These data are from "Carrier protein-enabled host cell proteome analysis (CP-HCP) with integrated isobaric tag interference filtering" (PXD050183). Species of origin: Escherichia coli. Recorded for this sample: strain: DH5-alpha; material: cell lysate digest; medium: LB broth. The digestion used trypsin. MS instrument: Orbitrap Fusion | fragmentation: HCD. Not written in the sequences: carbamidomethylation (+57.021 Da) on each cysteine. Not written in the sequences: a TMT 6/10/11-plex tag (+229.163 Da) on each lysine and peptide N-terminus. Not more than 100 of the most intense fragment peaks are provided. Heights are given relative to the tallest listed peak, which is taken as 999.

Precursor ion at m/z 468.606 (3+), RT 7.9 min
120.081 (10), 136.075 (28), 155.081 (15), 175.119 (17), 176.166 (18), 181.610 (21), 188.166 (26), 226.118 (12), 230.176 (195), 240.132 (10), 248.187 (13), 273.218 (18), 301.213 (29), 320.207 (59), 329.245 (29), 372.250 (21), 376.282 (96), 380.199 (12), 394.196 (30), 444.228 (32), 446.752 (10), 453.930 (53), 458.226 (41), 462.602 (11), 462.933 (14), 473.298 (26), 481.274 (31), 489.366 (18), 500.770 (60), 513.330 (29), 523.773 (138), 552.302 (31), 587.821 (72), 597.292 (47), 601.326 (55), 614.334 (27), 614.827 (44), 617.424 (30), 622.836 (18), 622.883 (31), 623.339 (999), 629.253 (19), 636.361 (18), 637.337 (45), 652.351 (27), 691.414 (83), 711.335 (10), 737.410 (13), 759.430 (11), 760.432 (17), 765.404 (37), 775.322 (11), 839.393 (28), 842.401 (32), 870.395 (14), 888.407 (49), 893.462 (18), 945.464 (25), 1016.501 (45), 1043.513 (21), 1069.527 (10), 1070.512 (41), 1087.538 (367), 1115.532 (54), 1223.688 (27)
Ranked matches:
- AATYEQIK + a sodium ion in place of a proton (+21.982 Da) (site open), low
Matched peaks:
mz,ion
136.075,immonium Y
273.218,a1
301.213,b1
372.250,b2
376.282,y1
462.602,p-H2O+++
462.933,p-NH3+++
473.298,b3
489.366,y2
552.302,y7++
617.424,y3
636.361,b4